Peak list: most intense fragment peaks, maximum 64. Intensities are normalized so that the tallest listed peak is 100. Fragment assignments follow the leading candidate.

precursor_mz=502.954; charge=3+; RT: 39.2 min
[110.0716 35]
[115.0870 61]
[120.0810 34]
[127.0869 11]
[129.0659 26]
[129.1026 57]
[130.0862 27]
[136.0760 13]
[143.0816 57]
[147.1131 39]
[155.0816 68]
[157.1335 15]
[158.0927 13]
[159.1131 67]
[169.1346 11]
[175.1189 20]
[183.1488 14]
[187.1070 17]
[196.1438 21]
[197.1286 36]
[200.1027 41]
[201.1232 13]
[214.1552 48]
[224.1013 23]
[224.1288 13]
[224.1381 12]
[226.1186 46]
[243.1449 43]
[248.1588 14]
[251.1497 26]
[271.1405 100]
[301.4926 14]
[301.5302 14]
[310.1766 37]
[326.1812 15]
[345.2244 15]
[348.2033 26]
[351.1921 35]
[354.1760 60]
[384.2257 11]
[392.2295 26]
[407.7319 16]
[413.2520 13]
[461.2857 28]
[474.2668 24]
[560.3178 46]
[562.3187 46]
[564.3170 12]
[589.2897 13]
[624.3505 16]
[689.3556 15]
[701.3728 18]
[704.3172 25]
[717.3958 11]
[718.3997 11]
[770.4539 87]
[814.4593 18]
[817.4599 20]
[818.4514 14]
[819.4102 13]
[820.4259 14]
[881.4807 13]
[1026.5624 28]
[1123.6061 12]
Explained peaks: 110.0716: immonium H; 115.0870: a2; 129.1026: y1-18; 130.0862: y1-17; 136.0760: immonium Y; 143.0816: b2; 147.1131: y1; 226.1186: int(PGA); 243.1449: a3; 271.1405: b3; 310.1766: y2; 348.2033: int(PIH); 354.1760: int(PGAQ); 384.2257: b4; 461.2857: int(PIHL); 560.3178: y4; 562.3187: y10^2+; 564.3170: int(PGAQPI); 624.3505: int(PIHLY); 718.3997: y13^2+; 770.4539: y6; 881.4807: y7-17; 1026.5624: y9; 1123.6061: y10
Proposed peptide: AAQLPGAQPIHLYK
Reliability: very high, 99%
Molecular formula: C70H111N19O18
Share of listed intensity explained: 51%
Backbone bonds with an ion: 9 of 13
Protein: Depupylase/deamidase Dop (dop, A0ABY6IHC8)
Precursor neutral mass: 1505.840 Da

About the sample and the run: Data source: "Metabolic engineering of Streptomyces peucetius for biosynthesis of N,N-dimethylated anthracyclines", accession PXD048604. The sample under study is from Streptomyces peucetius subsp. caesius. Digestion of the proteins employed trypsin. Peptides were fragmented with HCD and the spectra were recorded on Q Exactive HF.